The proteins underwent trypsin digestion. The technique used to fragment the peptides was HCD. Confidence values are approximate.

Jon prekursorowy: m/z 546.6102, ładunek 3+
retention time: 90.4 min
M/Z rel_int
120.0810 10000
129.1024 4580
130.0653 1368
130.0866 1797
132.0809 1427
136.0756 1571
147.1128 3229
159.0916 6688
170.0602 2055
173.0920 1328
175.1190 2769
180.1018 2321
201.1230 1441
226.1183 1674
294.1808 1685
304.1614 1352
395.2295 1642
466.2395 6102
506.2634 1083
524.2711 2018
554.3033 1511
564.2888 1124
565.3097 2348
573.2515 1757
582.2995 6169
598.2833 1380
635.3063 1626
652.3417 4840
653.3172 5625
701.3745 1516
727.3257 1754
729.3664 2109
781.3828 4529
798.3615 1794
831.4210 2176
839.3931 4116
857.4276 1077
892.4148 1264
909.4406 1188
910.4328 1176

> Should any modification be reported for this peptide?
The answer is no.

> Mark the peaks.
y1 +R (175.12); y4 +GSF (466.24); y5 +V (565.31); y6 +S (652.34); y7 +E (781.38); y8 +Q (909.44); b5 (582.30); b6 +F (729.37); b7 +Q (857.43); y8-NH3 (892.41); b5-H2O (564.29); a5 (554.30); a6 (701.37); internal PQ (226.12); imm F (120.08)

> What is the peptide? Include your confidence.
ERAPQFQESVGSFR
Certainty: high

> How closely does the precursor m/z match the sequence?
With a calculated m/z of 546.6059, the error comes to +7.9 ppm.

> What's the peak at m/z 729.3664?
The peak at m/z 729.3664 comes from b6, that is, the first 6 residues (ERAPQF), charge 1+.

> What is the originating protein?
Regulation of nuclear pre-mRNA domain-containing protein 2 (RPRD2, Q5VT52), residues 1169 to 1182.